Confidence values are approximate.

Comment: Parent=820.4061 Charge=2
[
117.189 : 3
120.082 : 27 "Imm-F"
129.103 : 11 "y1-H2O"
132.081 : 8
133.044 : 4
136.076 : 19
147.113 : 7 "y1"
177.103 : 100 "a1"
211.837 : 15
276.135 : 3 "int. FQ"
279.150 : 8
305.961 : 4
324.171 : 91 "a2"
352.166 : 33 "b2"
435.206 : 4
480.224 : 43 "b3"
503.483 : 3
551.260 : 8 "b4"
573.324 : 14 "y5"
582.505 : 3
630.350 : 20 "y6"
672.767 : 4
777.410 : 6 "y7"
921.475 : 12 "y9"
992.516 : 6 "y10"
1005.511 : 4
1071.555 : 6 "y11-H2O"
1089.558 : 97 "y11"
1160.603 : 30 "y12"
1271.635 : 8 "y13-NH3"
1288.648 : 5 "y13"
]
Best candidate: [Carbamidomethyl]-FFQAPAGSFGPETVK
Assignment confidence: moderate, 65%

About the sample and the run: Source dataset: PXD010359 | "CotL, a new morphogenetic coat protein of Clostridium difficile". Species of origin: Clostridioides difficile 630. Enzymatic digestion was performed using trypsin. The instrument was Q Exactive HF, and the fragmentation method was HCD.